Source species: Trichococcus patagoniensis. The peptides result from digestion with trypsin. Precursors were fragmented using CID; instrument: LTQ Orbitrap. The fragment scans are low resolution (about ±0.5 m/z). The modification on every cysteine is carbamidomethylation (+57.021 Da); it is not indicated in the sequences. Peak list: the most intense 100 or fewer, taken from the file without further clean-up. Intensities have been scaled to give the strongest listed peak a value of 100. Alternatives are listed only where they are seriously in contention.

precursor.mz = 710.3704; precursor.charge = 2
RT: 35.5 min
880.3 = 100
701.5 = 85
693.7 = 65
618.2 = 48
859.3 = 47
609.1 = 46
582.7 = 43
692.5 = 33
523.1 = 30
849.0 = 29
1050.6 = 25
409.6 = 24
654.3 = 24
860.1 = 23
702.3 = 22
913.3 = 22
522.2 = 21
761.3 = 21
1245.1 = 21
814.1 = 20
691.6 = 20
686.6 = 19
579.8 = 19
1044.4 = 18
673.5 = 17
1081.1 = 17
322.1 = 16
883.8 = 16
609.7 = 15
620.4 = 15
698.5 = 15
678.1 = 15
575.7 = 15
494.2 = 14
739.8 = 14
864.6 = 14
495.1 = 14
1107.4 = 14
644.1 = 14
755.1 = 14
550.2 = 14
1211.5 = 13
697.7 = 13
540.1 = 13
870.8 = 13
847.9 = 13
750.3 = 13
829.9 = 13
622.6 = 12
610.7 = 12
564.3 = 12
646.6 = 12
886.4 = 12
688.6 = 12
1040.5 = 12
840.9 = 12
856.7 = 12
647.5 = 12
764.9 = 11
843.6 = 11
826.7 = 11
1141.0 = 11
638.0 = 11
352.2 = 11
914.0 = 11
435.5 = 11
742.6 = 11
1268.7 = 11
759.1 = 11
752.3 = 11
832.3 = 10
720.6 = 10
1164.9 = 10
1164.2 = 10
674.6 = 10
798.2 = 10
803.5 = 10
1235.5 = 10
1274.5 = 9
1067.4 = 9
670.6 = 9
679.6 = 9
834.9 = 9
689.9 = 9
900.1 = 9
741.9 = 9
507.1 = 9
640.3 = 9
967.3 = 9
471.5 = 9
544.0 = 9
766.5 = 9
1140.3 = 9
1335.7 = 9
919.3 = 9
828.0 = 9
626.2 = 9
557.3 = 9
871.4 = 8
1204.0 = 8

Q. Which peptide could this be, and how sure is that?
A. ALANGINTDDIFR, almost certain

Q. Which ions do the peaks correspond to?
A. y2 at 322.1, b4-H2O at 352.2, b6-H2O at 522.2, y4 at 550.2, y10++ at 582.7, y11++ at 618.2, b7 at 654.3, precursor-H2O++ at 701.5, y6 at 766.5, y7 at 880.3, y9 at 1050.6, y11 at 1235.5

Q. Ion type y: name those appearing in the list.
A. y2, y4, y6, y7, y9, y10 and y11.

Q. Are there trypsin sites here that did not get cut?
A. None present.

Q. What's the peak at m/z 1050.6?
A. m/z 1050.6 represents y9, namely the last 9 residues (GINTDDIFR), charge 1+.